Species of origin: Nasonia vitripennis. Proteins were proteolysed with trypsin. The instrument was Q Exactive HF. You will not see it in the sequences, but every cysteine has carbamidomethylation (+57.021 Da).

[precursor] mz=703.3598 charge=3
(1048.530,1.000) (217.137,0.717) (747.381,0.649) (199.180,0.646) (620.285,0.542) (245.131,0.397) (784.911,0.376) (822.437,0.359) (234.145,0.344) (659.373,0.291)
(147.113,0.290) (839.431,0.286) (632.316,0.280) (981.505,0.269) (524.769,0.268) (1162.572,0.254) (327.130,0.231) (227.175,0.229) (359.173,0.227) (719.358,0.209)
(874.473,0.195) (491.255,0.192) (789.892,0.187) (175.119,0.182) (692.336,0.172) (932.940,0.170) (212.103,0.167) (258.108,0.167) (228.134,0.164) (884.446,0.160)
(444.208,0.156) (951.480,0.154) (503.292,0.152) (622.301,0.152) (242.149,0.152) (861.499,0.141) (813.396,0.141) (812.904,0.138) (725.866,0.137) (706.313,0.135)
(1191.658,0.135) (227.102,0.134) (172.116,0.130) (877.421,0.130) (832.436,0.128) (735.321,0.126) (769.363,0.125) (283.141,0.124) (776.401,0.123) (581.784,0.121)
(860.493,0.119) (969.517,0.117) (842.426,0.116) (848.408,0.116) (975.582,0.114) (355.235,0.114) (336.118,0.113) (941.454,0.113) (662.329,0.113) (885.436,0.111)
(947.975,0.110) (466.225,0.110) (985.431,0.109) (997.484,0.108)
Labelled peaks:
147.113: y1+
234.145: y2+
620.285: y6+
719.358: y7+
832.436: y8+
747.381: y14++
812.904: y15++
877.421: y16++
941.454: y17++
227.175: b2+
355.235: b3+
951.480: y9-H2O+
932.940: y17-NH3++
784.911: b14-NH3++
199.180: a2+
283.141: internal PGQ
662.329: internal PGQIEH
Candidate peptides:
1) IIQEMPGQIEHIVPSSDSK | confident, 99%
PTMs: none; Molecular formula: C91H150N24O31S; Monoisotopic mass: 2107.0620 Da; Precursor error: -2.1 ppm; Matched intensity: 32%; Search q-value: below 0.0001; Protein match: Elongator complex protein 1 (A0A7M7QTJ8); Species: Nasonia vitripennis; Measured neutral mass: 2107.058 Da; Order not fixed by the main ion series: P6-H11, P14-D17